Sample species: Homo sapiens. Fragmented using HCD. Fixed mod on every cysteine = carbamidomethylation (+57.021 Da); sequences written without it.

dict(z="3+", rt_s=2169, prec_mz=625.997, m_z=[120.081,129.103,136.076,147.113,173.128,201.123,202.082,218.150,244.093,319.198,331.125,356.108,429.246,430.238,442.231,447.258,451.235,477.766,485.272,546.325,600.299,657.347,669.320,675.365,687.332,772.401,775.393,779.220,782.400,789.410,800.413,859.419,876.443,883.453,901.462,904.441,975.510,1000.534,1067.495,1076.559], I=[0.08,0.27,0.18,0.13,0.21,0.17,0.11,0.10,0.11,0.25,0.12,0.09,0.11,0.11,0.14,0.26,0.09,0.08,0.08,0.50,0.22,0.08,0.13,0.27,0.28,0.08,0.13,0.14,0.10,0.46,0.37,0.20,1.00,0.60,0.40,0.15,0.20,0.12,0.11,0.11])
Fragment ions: {"147.113": "y1", "218.150": "y2", "319.198": "y3", "447.258": "y4", "546.325": "y5", "675.365": "y6", "789.410": "y7", "876.443": "y8", "975.510": "y9", "1076.559": "y10", "485.272": "b4", "600.299": "b5", "687.332": "b6", "800.413": "b7", "901.462": "b8", "451.235": "b8++", "1000.534": "b9", "129.103": "y1-H2O", "201.123": "y2-NH3", "429.246": "y4-H2O", "859.419": "y8-NH3", "669.320": "b6-H2O", "782.400": "b7-H2O", "883.453": "b8-H2O", "442.231": "b8-H2O++", "202.082": "internal SN", "244.093": "internal QD", "331.125": "internal QDS"}
Sequences that fit:
1. KDIQDSLTVSNEVQTAK (very strong)
Modified residues: none
Share of listed intensity explained: 83%
Bonds covered: 13 of 16
Protein: F-actin-capping protein subunit alpha-2 (CAPZA2, P47755)
Protein positions: 210-226
Taxon: Homo sapiens
Measured neutral mass: 1874.969 Da
Residues the ladder does not order: K1-Q4